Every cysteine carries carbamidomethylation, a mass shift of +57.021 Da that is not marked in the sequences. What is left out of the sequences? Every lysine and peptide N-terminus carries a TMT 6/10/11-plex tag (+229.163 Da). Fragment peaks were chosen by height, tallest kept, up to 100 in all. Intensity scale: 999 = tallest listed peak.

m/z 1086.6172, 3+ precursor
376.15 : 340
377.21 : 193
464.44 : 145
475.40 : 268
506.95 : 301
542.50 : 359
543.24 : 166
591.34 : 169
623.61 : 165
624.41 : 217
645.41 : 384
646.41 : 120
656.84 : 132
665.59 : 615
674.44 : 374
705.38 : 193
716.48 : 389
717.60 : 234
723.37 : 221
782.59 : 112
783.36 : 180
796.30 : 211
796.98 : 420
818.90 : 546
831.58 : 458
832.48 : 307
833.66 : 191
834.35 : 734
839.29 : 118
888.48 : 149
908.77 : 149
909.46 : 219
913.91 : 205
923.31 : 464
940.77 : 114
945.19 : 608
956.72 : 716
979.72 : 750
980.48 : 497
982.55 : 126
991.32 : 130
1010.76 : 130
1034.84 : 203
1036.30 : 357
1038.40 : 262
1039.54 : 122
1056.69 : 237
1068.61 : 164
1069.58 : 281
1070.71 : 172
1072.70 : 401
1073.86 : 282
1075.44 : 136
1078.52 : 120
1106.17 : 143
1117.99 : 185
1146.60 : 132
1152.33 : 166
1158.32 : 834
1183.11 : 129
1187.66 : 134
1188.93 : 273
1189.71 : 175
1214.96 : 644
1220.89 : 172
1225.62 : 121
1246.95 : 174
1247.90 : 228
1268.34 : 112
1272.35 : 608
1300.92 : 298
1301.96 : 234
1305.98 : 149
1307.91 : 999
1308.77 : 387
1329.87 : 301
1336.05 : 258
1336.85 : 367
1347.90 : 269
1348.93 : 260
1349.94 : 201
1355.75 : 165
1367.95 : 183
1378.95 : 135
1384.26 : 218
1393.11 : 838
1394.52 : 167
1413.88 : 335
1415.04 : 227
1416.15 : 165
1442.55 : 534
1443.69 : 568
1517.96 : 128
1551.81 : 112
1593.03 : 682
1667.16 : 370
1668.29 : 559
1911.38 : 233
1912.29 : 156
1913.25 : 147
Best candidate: YVVNLHGAYTPFPGVLLDQLDAGLVK, 99%
Modifications: only the fixed ones
Chemical formula: C148[13C]8H243N33[15N]2O40
Error: +1.0 ppm
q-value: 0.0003
Taxon: Paratrimastix pyriformis
Identified fragments: 376.15 [y1]; 475.40 [y2]; 645.41 [y4]; 716.48 [y5]; 831.58 [y6]; 1072.70 [y8]; 1187.66 [y9]; 1300.92 [y10]; 1413.88 [y11]; 1667.16 [y14]; 834.35 [y14 2+]; 1152.33 [y20 2+]; 1220.89 [y21 2+]; 591.34 [b3]; 705.38 [b4]; 506.95 [b7 2+]; 542.50 [b8 2+]; 1347.90 [b10]; 674.44 [b10 2+]; 923.31 [b15 2+]; 979.72 [b16 2+]; 1036.30 [b17 2+]; 1336.05 [b23 2+]; 464.44 [a2]; 646.41 [y4 isotope]; 717.60 [y5 isotope]; 832.48 [y6 isotope]; 1073.86 [y8 isotope]; 1301.96 [y10 isotope]; 1348.93 [b10 isotope]; 1415.04 [y11 isotope]

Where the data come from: In terms of species, the sample is from Paratrimastix pyriformis. Sample conditions: material: cells; tmt channels: differential centrifugation subcellular fractions (LOPIT). The peptides come from proteins digested with trypsin. Instrument: Orbitrap Fusion; fragmentation: CID. Fragment tolerance: 0.5 m/z.